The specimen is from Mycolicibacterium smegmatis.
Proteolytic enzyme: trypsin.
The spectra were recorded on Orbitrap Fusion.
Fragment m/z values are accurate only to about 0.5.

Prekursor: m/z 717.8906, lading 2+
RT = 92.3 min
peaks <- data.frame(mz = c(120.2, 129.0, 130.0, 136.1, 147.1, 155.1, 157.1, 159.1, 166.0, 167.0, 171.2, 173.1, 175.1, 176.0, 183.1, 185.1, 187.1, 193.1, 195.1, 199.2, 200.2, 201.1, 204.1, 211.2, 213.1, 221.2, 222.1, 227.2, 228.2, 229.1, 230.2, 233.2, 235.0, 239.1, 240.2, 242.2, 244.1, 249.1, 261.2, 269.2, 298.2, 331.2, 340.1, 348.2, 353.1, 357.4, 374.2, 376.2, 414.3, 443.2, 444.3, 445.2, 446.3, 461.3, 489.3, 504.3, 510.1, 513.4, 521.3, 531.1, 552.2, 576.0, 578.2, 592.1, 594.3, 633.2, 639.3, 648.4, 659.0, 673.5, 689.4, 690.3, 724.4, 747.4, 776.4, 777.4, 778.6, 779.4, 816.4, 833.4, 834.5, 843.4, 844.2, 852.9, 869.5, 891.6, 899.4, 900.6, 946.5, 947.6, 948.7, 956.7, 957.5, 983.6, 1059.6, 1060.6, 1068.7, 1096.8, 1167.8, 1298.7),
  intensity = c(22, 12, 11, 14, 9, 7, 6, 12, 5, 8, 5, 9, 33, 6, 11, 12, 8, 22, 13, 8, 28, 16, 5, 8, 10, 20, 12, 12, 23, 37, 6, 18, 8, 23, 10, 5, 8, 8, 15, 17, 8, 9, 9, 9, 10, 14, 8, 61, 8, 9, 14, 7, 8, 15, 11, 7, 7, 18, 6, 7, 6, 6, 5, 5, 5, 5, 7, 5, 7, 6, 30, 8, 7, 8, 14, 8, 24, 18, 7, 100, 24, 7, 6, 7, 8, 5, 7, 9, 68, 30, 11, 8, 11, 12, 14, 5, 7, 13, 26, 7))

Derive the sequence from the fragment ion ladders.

The neutral mass of the precursor (m/z 717.8906, 2+) is 1433.767 Da.

y series, C-terminal residue first, counted from water plus a proton (19.018):
y1 175.1: +156.1 = R
y3 374.2: +199.1 = perhaps A + K/Q (order unknown)
y4 521.3: +147.1 = F
y6 689.4: +168.1 = perhaps A + P (order unknown)
y7 776.4: +87.0 = S
y8 833.4: +57.0 = G
y9 946.5: +113.1 = L/I
y10 1059.6: +113.1 = L/I
Delta (MH+ - last y): 375.2 = a stretch that the mass alone does not identify

b-ion ladder, read starting at the N-terminus, from a single proton (1.007):
b2 229.1: +228.1 = perhaps D + L/I, or E + V, or M + P, or N + N (order unknown)
b3 376.2: +147.1 = F
b4 489.3: +113.1 = L/I
b 843.4: +354.1 = a stretch that the mass alone does not identify

The complement of y 689.4 lies 97.0 from b 843.4: P
The complement of y 521.3 lies 71.1 from b 843.4: A

Partial sequence: <gap 228.1>FLLGSPAF<gap 199.1>R. L = Leu or Ile.

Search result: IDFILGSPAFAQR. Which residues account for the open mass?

228.1 Da is ID, whose residues add up to 228.111.
199.1 Da is AQ, whose residues add up to 199.096.
The peptide's calculated mass is 1433.767 Da.

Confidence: firm, 99%
Peak annotations:
y8	833.4
y9	946.5
b3	376.2
b2	229.1
y1	175.1
y6	689.4
y9 13C	947.6
y8 13C	834.5
imm F	120.2
a4	461.3
y7	776.4
y10	1059.6
b4	489.3
a3	348.2
y7 13C	777.4
y3	374.2
y6 13C	690.3
b2-H2O	211.2
y8-NH3	816.4
y4-NH3	504.3
b8	843.4
y1-H2O	157.1
y4	521.3
y10 13C	1060.6